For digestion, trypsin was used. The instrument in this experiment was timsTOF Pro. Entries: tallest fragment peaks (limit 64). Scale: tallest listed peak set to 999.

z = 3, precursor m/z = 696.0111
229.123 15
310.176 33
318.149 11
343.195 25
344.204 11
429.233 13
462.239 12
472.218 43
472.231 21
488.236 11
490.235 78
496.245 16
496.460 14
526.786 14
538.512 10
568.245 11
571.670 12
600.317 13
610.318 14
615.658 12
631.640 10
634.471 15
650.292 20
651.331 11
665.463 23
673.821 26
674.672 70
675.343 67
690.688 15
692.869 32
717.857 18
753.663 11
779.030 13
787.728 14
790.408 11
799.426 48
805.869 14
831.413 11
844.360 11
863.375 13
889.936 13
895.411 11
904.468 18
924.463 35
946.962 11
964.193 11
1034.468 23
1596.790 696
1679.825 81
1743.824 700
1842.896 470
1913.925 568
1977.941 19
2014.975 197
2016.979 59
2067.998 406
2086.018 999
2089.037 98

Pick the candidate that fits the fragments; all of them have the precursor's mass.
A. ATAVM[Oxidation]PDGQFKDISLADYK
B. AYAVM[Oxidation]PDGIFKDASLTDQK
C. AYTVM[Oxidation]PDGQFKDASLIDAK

Answer: A
Totals of matched b and y ions: 15 for A, 1 for B and 1 for C.

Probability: 99%
Labelled peaks:
* 310.176 = y2
* 318.149 = int. AVM[Oxidation]
* 343.195 = b4
* 429.233 = int. DISL
* 462.239 = a5
* 472.218 = b5-18
* 490.235 = b5
* 496.245 = y4
* 526.786 = y9(2+)
* 600.317 = y10(2+)
* 674.672 = precursor-64(3+)
* 692.869 = y12(2+)
* 831.413 = b16(2+)
* 924.463 = y8
* 1034.468 = b10
* 1596.790 = y14
* 1679.825 = y15-64
* 1743.824 = y15
* 1842.896 = y16
* 1913.925 = y17
* 2014.975 = y18
* 2086.018 = precursor